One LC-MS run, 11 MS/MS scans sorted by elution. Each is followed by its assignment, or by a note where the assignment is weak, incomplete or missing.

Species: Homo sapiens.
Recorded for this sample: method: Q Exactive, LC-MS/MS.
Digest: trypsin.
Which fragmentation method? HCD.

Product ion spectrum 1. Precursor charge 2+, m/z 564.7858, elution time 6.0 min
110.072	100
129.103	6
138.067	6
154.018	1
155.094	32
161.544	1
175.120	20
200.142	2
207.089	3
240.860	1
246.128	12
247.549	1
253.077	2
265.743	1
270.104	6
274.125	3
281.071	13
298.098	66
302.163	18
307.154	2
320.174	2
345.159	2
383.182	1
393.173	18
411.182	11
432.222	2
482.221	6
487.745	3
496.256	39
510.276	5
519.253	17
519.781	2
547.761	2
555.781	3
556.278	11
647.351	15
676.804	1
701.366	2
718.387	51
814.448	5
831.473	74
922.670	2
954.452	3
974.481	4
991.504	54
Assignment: HC(+57.02)IAKSQER (very strong)
Cleavages seen: 7 of 8
Interpreted peaks: 110.072 -> Imm-H, 831.473 -> y7, 298.098 -> b2, 991.504 -> y8, 718.387 -> y6, 496.256 -> y8²⁺, 175.120 -> y1, 393.173 -> b3-H2O, 519.253 -> y4, 647.351 -> y5, 246.128 -> int(C(+57.02)I-CO), 556.278 -> precursor-NH3²⁺, 411.182 -> b3, 482.221 -> b4, 270.104 -> a2, 814.448 -> y7-NH3, 974.481 -> y8-NH3, 555.781 -> precursor-H2O²⁺, 954.452 -> b8, 274.125 -> int(C(+57.02)I), 487.745 -> y8-NH3²⁺, 345.159 -> int(C(+57.02)IA), 432.222 -> y3, 701.366 -> y6-NH3, 200.142 -> int(AK)

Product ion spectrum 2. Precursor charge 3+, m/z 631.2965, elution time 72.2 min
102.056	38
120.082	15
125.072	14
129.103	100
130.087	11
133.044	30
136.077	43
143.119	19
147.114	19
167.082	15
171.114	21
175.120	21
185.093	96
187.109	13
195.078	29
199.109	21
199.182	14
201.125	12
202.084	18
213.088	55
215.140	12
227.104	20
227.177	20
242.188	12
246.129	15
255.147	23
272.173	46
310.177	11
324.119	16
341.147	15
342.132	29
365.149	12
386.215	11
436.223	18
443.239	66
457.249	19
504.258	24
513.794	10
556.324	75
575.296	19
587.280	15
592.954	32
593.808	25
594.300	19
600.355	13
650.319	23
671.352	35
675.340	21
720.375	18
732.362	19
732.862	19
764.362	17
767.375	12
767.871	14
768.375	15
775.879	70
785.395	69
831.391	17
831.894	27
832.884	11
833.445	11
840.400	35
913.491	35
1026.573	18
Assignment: N(+0.98)PESNYC(+57.02)LKNDLGNPR (very strong)
Cleavages seen: 15 of 15
Interpreted peaks: 185.093 -> a2, 556.324 -> y5, 775.879 -> y13²⁺, 785.395 -> y7, 443.239 -> y4, 213.088 -> b2, 272.173 -> y2, 136.077 -> Imm-Y, 102.056 -> Imm-E, 913.491 -> y8, 671.352 -> y6, 840.400 -> y14²⁺, 592.954 -> y15³⁺, 133.044 -> Imm-C(cam), 195.078 -> b2-H2O, 342.132 -> b3, 831.894 -> y14-NH3²⁺, 593.808 -> y10²⁺, 255.147 -> y2-NH3, 175.120 -> y1, 675.340 -> y11²⁺, 199.109 -> int(PE-CO), 171.114 -> int(LG), 227.104 -> int(PE), 732.862 -> y12²⁺+i, 143.119 -> int(LG-CO), 732.362 -> y12²⁺, 457.249 -> y8²⁺, 202.084 -> int(SN), 1026.573 -> y9, 831.391 -> y14-H2O²⁺, 324.119 -> b3-H2O, 768.375 -> y7-NH3, 365.149 -> int(SNY), 242.188 -> int(LK), 386.215 -> y3, 513.794 -> y9²⁺

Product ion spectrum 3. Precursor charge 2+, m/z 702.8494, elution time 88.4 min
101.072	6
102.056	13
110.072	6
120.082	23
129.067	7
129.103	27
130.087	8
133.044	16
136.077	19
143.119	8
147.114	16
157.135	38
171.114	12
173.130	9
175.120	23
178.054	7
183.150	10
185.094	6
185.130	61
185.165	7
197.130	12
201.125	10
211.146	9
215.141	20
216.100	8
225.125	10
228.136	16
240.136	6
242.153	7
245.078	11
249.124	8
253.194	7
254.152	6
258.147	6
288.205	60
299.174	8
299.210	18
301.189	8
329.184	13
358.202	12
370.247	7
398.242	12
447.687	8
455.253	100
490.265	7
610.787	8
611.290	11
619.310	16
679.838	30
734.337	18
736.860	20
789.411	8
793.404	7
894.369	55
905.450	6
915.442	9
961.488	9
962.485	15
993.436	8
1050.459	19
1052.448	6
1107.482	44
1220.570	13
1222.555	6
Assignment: IALGGVC(+57.02)DQ(+0.98)SDIR (very strong)
Cleavages seen: 10 of 12
Interpreted peaks: 185.130 -> b2, 288.205 -> y2, 894.369 -> y7, 1107.482 -> y10, 157.135 -> a2, 175.120 -> y1, 1050.459 -> y9, 734.337 -> y6, 228.136 -> int(LGG), 133.044 -> Imm-C(cam), 619.310 -> y5, 1220.570 -> y11, 611.290 -> y11²⁺+i, 447.687 -> y7²⁺, 610.787 -> y11²⁺, 299.174 -> int(ALGG), 993.436 -> y8, 242.153 -> int(ALG), 490.265 -> y4

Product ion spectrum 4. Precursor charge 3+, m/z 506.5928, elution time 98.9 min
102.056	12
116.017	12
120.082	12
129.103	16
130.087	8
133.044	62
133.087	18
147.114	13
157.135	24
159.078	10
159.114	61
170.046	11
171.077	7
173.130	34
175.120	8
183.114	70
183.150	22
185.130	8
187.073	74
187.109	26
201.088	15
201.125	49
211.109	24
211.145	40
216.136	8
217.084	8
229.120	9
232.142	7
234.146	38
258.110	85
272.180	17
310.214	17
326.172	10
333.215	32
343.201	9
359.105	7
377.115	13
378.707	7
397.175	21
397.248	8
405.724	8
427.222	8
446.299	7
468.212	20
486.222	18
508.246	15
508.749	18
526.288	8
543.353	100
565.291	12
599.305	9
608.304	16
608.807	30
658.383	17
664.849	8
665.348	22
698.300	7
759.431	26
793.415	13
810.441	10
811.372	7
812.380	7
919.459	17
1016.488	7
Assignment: EVGEAIC(+57.02)TDPLVSK (very strong)
Cleavages seen: 10 of 13
Interpreted peaks: 543.353 -> y5, 258.110 -> int(GEA), 133.044 -> Imm-C(cam), 201.125 -> a2, 234.146 -> y2, 333.215 -> y3, 759.431 -> y7, 211.109 -> b2-H2O, 397.175 -> b4-H2O, 468.212 -> b5-H2O, 486.222 -> b5, 310.214 -> int(PLV), 658.383 -> y6, 272.180 -> y5²⁺, 919.459 -> y8, 129.103 -> y1-H2O, 608.304 -> y11-NH3²⁺, 147.114 -> y1, 377.115 -> int(C(+57.02)TD), 102.056 -> a1, 326.172 -> int(DPL), 229.120 -> b2, 599.305 -> b6, 397.248 -> int(PLVS), 130.087 -> y1-NH3, 427.222 -> int(TDPL), 216.136 -> y2-H2O, 446.299 -> y4, 359.105 -> int(C(+57.02)TD-H2O)

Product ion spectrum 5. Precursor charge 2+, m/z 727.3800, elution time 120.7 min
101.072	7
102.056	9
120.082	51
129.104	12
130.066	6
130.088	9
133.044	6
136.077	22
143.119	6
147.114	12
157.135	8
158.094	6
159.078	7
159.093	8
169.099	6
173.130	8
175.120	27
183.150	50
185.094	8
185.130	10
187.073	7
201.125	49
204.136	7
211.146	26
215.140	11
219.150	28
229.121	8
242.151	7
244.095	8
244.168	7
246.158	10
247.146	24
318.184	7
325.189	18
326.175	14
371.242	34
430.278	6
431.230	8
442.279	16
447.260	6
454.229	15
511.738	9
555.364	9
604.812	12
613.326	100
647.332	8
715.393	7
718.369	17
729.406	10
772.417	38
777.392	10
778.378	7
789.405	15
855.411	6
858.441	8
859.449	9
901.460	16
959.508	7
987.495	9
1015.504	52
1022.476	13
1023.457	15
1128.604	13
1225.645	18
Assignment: DIPLNQ(+0.98)GC(+57.02)LAPVR (very strong)
Cleavages seen: 10 of 12
Interpreted peaks: 613.326 -> y11²⁺, 1015.504 -> y9, 183.150 -> int(IP-CO), 201.125 -> a2, 772.417 -> y7, 371.242 -> y3, 175.120 -> y1, 211.146 -> int(IP), 325.189 -> int(PLN), 1225.645 -> y11, 718.369 -> precursor-H2O²⁺, 442.279 -> y4, 901.460 -> y8, 454.229 -> int(PLNQ(+0.98)), 326.175 -> b3, 604.812 -> y11-NH3²⁺, 185.130 -> int(LA), 555.364 -> y5, 244.095 -> int(NQ(+0.98)), 157.135 -> int(LA-CO), 229.121 -> b2, 715.393 -> y6, 187.073 -> int(Q(+0.98)G), 159.078 -> int(Q(+0.98)G-CO), 133.044 -> Imm-C(cam), 169.099 -> int(AP), 158.094 -> y1-NH3

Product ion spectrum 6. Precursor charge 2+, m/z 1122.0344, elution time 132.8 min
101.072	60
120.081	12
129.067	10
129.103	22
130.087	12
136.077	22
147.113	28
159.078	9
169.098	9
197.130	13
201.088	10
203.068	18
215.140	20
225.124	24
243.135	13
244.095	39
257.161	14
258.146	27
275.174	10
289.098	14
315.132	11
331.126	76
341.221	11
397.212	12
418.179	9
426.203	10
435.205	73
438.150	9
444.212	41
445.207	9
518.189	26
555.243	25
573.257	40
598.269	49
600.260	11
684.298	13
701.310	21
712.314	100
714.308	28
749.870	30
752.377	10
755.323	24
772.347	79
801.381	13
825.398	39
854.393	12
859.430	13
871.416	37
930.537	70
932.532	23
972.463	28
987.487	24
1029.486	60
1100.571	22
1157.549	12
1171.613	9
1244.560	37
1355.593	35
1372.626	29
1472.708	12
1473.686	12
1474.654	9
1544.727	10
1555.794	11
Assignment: SDQLQ(+0.98)QAVQSQGFINYC(+57.02)QK (very strong)
Cleavages seen: 17 of 18
Interpreted peaks: 712.314 -> y5, 772.347 -> b7, 331.126 -> b3, 435.205 -> y3, 1029.486 -> y8, 101.072 -> Imm-Q, 598.269 -> y4, 444.212 -> b4, 573.257 -> b5, 825.398 -> y6, 244.095 -> int(DQ), 871.416 -> b8, 1244.560 -> y10, 1355.593 -> y11-NH3, 1372.626 -> y11, 147.113 -> y1, 972.463 -> y7, 258.146 -> y2-NH3, 555.243 -> b5-H2O, 755.323 -> b7-NH3, 129.103 -> y1-H2O, 136.077 -> Imm-Y, 701.310 -> b6, 215.140 -> int(LQ(+0.98)-CO), 203.068 -> b2, 257.161 -> y2-H2O, 289.098 -> int(C(+57.02)Q), 684.298 -> b6-NH3, 243.135 -> int(LQ(+0.98)), 1157.549 -> y9, 120.081 -> Imm-F, 130.087 -> y1-NH3, 854.393 -> b8-NH3, 275.174 -> y2, 426.203 -> b4-H2O, 418.179 -> y3-NH3

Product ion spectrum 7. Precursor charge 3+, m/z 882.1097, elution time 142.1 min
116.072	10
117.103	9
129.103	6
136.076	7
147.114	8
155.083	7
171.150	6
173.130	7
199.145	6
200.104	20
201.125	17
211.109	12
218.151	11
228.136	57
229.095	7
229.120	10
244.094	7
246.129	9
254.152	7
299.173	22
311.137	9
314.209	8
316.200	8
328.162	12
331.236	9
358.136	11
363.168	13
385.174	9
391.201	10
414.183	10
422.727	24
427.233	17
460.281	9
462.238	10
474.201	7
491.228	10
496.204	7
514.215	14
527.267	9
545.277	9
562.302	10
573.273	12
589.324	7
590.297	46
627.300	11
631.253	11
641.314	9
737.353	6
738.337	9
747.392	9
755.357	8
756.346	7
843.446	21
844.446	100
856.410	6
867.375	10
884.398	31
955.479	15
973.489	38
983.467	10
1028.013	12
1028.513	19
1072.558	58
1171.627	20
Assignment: VQAQYPGVC(+57.02)INNEVVEPSAEQ(+0.98)IAK (very strong)
Cleavages seen: 15 of 23
Interpreted peaks: 844.446 -> y8, 1072.558 -> y10, 228.136 -> b2, 590.297 -> b5, 973.489 -> y9, 422.727 -> y8²⁺, 299.173 -> b3, 843.446 -> b8, 1171.627 -> y11, 200.104 -> int(QA), 1028.513 -> y19²⁺+i, 427.233 -> b4, 201.125 -> y2-NH3, 955.479 -> y9-H2O, 514.215 -> int(PSAEQ(+0.98)), 363.168 -> int(AQY), 573.273 -> b5-NH3, 1028.013 -> y19²⁺, 211.109 -> b2-NH3, 328.162 -> int(QAQ), 627.300 -> int(PSAEQ(+0.98)I), 218.151 -> y2, 358.136 -> int(NNE), 491.228 -> int(QAQY), 229.120 -> int(EV), 562.302 -> a5, 414.183 -> int(PGVC(+57.02)), 527.267 -> int(PGVC(+57.02)I), 747.392 -> y7, 385.174 -> int(EPSA), 460.281 -> y4, 641.314 -> int(PGVC(+57.02)IN), 331.236 -> y3, 147.114 -> y1, 314.209 -> y3-NH3, 136.076 -> Imm-Y, 254.152 -> int(PGV), 229.095 -> int(NN), 155.083 -> int(PG), 244.094 -> int(NE), 589.324 -> y5, 129.103 -> y1-H2O, 171.150 -> int(VV-CO), 199.145 -> int(VV)

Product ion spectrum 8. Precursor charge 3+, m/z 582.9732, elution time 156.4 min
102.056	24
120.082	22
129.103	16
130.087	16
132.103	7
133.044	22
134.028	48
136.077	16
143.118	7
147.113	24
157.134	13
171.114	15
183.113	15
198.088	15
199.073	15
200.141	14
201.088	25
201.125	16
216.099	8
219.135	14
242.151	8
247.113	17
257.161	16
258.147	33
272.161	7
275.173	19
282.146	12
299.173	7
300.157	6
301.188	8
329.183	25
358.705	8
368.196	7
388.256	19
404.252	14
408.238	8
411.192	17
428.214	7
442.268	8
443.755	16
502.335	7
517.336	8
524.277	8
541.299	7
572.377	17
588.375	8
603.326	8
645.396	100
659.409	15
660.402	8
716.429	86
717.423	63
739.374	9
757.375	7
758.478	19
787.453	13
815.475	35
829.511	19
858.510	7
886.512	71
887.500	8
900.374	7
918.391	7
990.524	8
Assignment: Q(+0.98)VAELSEC(+57.02)IGSALIQK (weak) / QVAELSEC(+57.02)IGSALIQK isolated at M+1 (weak)
The 1 Da shift has two readings: isotope or deamidation.
Interpreted peaks for the first candidate: 716.429 -> y7, 258.147 -> y2-NH3, 329.183 -> int(IGSA), 102.056 -> a1, 147.113 -> y1, 133.044 -> Imm-C(cam), 388.256 -> y3, 829.511 -> y8, 275.173 -> y2, 572.377 -> y5, 411.192 -> b4-H2O, 130.087 -> y1-NH3, 201.125 -> a2, 129.103 -> y1-H2O, 257.161 -> y2-H2O, 198.088 -> int(GSA-H2O), 659.409 -> y6, 282.146 -> b3-H2O, 216.099 -> int(GSA), 524.277 -> b5-H2O, 272.161 -> a3, 900.374 -> b8-H2O, 918.391 -> b8, 300.157 -> b3

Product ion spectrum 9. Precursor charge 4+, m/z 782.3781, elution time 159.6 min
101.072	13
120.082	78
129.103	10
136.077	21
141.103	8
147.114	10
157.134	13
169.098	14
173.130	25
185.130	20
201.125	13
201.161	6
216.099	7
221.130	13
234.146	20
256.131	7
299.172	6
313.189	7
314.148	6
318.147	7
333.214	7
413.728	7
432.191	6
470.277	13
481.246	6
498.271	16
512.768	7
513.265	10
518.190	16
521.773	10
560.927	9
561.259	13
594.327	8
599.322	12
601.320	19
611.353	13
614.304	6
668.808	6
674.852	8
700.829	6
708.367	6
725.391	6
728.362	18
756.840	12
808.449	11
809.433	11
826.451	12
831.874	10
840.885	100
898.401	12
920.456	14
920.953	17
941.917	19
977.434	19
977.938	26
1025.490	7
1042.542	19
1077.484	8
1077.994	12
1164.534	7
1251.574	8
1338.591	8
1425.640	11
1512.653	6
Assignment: LAQNALNTFSIASDPASSSSC(+57.02)YLEEHVSK (very strong)
Cleavages seen: 22 of 28
Interpreted peaks: 840.885 -> y15²⁺, 120.082 -> Imm-F, 977.938 -> y18²⁺+i, 173.130 -> int(SI-CO), 136.077 -> Imm-Y, 185.130 -> b2, 234.146 -> y2, 1042.542 -> b10-H2O, 977.434 -> y18²⁺, 941.917 -> y17²⁺, 728.362 -> y6, 498.271 -> b5, 169.098 -> int(PA), 470.277 -> y4, 101.072 -> Imm-Q, 157.134 -> a2, 201.125 -> int(SI), 561.259 -> y15³⁺+i, 611.353 -> b6, 599.322 -> y5, 826.451 -> b8, 1077.994 -> y20²⁺+i, 898.401 -> y16²⁺, 756.840 -> y13²⁺, 1425.640 -> y12, 147.114 -> y1, 831.874 -> y15-H2O²⁺, 129.103 -> y1-H2O, 560.927 -> y15³⁺, 1077.484 -> y20²⁺, 1251.574 -> y10, 594.327 -> b6-NH3, 141.103 -> int(PA-CO), 1338.591 -> y11, 313.189 -> b3, 333.214 -> y3, 256.131 -> int(PAS), 216.099 -> int(NT), 1164.534 -> y9, 708.367 -> b7-NH3, 481.246 -> b5-NH3, 299.172 -> int(NAL), 1512.653 -> y13, 314.148 -> int(AQN), 725.391 -> b7

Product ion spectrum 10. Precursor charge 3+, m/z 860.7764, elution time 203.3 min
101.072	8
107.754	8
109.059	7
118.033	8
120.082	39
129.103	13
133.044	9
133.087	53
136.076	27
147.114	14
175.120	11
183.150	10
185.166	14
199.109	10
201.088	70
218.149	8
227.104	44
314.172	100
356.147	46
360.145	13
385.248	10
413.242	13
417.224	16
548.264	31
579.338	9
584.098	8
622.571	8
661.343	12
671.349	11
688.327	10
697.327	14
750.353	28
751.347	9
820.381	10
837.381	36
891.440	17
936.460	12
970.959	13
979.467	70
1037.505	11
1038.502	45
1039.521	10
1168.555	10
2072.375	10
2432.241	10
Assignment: AQ(+0.98)LVPLPPSTYVEFTVSGTDC(+57.02)VAK (strong)
Cleavages seen: 10 of 23
Interpreted peaks: 314.172 -> b3, 979.467 -> y18²⁺, 201.088 -> b2, 120.082 -> Imm-F, 837.381 -> y8, 750.353 -> y7, 136.076 -> Imm-Y, 147.114 -> y1, 413.242 -> b4, 129.103 -> y1-H2O, 970.959 -> y18-NH3²⁺, 936.460 -> y9, 1037.505 -> y10, 385.248 -> a4, 133.044 -> Imm-C(cam), 218.149 -> y2

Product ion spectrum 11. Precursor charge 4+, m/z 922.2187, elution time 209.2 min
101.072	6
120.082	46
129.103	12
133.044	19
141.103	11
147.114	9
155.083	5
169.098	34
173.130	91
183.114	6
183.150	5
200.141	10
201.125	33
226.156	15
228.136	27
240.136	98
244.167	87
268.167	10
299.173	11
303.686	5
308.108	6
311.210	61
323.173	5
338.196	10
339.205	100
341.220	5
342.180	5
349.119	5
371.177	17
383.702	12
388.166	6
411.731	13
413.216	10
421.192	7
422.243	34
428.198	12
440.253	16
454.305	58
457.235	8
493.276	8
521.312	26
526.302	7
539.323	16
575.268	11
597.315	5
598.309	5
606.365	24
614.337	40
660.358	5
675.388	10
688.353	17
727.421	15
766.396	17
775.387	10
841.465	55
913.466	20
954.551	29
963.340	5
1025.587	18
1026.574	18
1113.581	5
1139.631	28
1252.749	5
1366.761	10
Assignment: TVPAAVPGIC(+57.02)FLSGGM(+15.99)SEEDATLNLNAINLC(+57.02)PLPK (strong)
Cleavages seen: 14 of 34
Interpreted peaks: 339.205 -> int(VPAA), 240.136 -> int(PAA), 173.130 -> a2, 244.167 -> y2, 454.305 -> y4, 841.465 -> y7, 120.082 -> Imm-F, 614.337 -> y5, 169.098 -> int(PA), 422.243 -> b5-H2O, 201.125 -> b2, 954.551 -> y8, 1139.631 -> y10, 228.136 -> int(LN), 521.312 -> b6-H2O, 133.044 -> Imm-C(cam), 1025.587 -> y9, 688.353 -> int(PGIC(+57.02)FL), 371.177 -> int(LC(+57.02)P), 440.253 -> b5, 539.323 -> b6, 727.421 -> y6, 226.156 -> y2-H2O, 129.103 -> y1-H2O, 428.198 -> int(PGIC(+57.02)), 141.103 -> int(PA-CO), 299.173 -> int(LNA), 575.268 -> int(PGIC(+57.02)F), 200.141 -> int(LN-CO), 675.388 -> b8-H2O, 268.167 -> int(VPA), 1366.761 -> y12, 413.216 -> int(NLNA), 147.114 -> y1, 493.276 -> int(PAAVPG), 421.192 -> int(IC(+57.02)F), 388.166 -> int(NLC(+57.02)), 308.108 -> int(C(+57.02)F), 183.114 -> b2-H2O, 349.119 -> int(SGGM(+15.99)), 597.315 -> y5-NH3, 1113.581 -> b11, 155.083 -> int(PG), 341.220 -> int(LNL), 342.180 -> int(NLN)